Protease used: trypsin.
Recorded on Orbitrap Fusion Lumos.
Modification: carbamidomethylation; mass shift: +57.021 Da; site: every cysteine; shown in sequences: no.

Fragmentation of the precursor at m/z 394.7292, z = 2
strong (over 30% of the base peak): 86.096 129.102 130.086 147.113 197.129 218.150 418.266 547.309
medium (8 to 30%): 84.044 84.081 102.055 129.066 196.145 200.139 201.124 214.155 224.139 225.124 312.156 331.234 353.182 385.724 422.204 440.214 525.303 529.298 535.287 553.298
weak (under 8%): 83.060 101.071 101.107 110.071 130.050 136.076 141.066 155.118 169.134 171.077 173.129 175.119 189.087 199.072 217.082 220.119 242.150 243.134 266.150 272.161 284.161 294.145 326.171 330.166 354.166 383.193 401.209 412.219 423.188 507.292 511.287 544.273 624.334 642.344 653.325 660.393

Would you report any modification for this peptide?
No.

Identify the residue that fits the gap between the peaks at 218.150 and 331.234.
The difference is 113.084, which corresponds to leucine or isoleucine (L/I), residue mass 113.084.

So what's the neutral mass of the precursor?
787.444 Da, obtained as 2 × (m/z − 1.00728).

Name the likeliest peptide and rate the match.
* QIESLAK (almost certain, 99%)

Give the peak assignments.
218.150 y2
147.113 y1
129.102 y1-H2O
547.309 y5
130.086 y1-NH3
418.266 y4
86.096 imm. L/I
385.724 parent-H2O++
102.055 imm. E
529.298 y5-H2O
440.214 b4-H2O
84.081 imm. K-NH3
214.155 a2
312.156 int IES-H2O
331.234 y3
224.139 b2-H2O
84.044 imm. E-H2O
225.124 b2-NH3
553.298 b5-H2O
200.139 y2-H2O
201.124 y2-NH3
353.182 b3-H2O
199.072 int ES-H2O
330.166 int IES
101.071 a1
624.334 b6-H2O
217.082 int ES
660.393 y6
354.166 b3-NH3
101.107 imm. K
272.161 int SLA
642.344 b6
242.150 b2
243.134 int IE
189.087 int ES-CO

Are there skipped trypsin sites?
Missed cleavages: none.